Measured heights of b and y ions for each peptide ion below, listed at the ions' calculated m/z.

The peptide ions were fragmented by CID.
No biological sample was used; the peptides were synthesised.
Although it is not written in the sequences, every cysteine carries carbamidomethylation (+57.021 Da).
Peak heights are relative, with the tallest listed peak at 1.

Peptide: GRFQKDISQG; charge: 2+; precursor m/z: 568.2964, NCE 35
204.10(0.130) = y2,
214.13(0.065) = b2,
291.13(0.390) = y3,
361.20(0.117) = b3,
366.69(0.143) = b6²⁺,
388.20(0.052) = y7²⁺,
404.21(0.169) = y4,
423.24(0.312) = b7²⁺,
466.75(0.117) = b8²⁺,
489.26(0.753) = b4,
519.24(0.143) = y5,
530.78(0.740) = b9²⁺,
539.79(0.130) = y9²⁺,
617.35(0.364) = b5,
647.34(0.390) = y6,
732.38(0.844) = b6,
775.39(0.117) = y7,
845.46(1.000) = b7,
922.46(0.117) = y8,
932.49(0.390) = b8

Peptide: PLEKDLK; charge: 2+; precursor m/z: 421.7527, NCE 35
147.11(0.050) = y1,
211.14(0.050) = b2,
260.20(0.970) = y2,
340.19(0.030) = b3,
373.23(0.030) = y6²⁺,
375.22(0.030) = y3,
468.28(0.050) = b4,
503.32(0.030) = y4,
583.31(1.000) = b5,
632.36(0.150) = y5,
696.39(0.040) = b6,
745.45(0.040) = y6

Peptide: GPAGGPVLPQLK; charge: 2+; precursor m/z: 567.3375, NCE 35
226.12(0.100) = b3,
260.20(0.030) = y2,
283.14(0.080) = b4,
340.16(0.250) = b5,
388.26(0.010) = y3,
397.76(0.060) = y7²⁺,
426.27(0.020) = y8²⁺,
437.21(0.020) = b6,
485.31(1.000) = y4,
490.30(0.020) = y10²⁺,
536.28(0.140) = b7,
538.83(0.150) = y11²⁺,
598.39(0.220) = y5,
649.37(0.580) = b8,
697.46(0.040) = y6,
746.42(0.020) = b9,
794.51(0.980) = y7,
851.53(0.350) = y8,
874.48(0.070) = b10,
908.56(0.510) = y9,
979.59(0.230) = y10,
987.56(0.140) = b11